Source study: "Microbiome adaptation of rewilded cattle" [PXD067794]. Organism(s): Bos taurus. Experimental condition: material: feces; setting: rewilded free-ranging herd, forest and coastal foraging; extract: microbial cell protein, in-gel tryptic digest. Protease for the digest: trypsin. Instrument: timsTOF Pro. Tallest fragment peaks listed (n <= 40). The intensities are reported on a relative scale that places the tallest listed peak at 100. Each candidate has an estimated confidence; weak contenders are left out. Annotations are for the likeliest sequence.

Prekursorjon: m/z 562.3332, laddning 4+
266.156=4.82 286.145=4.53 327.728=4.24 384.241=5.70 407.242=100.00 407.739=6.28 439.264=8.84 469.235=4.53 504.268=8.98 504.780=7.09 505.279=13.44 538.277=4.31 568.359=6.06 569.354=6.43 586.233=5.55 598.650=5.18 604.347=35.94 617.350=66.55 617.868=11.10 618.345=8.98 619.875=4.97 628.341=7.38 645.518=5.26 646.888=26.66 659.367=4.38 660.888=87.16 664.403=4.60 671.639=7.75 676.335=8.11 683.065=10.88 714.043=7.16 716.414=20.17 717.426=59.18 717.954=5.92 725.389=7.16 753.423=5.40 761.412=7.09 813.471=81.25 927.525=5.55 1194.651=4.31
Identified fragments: {"504.27": "y4", "617.35": "y5", "716.41": "y6", "813.47": "y7", "407.24": "y7(2+)", "683.07": "y18(3+)", "753.42": "b7", "604.35": "b11(2+)", "660.89": "b12(2+)", "717.43": "b13(2+)"}
Candidates, best first: {"AKPVLEDLRQGLLPVLES(fo)LK": "toss-up"}
Neutral mass: 2245.304 Da